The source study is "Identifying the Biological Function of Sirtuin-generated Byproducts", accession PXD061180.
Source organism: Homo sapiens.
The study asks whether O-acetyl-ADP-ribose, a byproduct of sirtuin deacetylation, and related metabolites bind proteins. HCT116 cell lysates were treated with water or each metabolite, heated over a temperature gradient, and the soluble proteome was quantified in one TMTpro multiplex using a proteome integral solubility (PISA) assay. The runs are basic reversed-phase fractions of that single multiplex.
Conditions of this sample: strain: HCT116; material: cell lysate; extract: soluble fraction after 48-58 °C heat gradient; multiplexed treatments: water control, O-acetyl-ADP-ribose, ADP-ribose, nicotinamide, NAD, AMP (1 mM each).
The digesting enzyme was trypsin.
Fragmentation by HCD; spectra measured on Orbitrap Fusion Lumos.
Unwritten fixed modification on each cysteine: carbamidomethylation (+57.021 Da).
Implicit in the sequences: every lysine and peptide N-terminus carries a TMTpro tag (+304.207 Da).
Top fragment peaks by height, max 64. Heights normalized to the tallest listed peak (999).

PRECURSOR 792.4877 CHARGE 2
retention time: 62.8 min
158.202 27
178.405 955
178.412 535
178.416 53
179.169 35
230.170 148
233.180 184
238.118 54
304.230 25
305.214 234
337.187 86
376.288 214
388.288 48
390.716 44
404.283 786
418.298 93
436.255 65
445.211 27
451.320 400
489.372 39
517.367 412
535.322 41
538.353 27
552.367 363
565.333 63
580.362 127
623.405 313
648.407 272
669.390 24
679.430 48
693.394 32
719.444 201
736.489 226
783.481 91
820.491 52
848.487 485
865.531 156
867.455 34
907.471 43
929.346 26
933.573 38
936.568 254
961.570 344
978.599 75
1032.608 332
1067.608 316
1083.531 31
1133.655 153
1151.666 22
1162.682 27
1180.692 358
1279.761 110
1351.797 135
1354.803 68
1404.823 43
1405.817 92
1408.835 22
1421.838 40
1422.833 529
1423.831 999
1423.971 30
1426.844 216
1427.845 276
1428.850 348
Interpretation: VIMAELATK
Certainty: very high
Next best: none
PTMs: only the fixed ones | Elemental formula: C59[13C]14H128N12[15N]4O19S | Calculated monoisotopic mass: 1582.9613 Da | Mass error: -0.3 ppm | Matched intensity: 51% | Protein match: Nicotinamide/nicotinic acid mononucleotide adenylyltransferase 1 (NMNAT1, Q9HAN9) | Residues whose order the peaks leave open: none
Matched peaks: 305.214 = cleaved tag; 376.288 = a(1); 404.283 = b(1); 445.211 = int. IMAE; 451.320 = y(1); 489.372 = a(2); 517.367 = b(2); 552.367 = y(2); 623.405 = y(3); 648.407 = b(3); 719.444 = b(4); 736.489 = y(4); 783.481 = p-H2O++; 820.491 = a(5); 848.487 = b(5); 865.531 = y(5); 933.573 = a(6); 936.568 = y(6); 961.570 = b(6); 1032.608 = b(7); 1067.608 = y(7); 1133.655 = b(8); 1162.682 = y(8)-H2O; 1180.692 = y(8)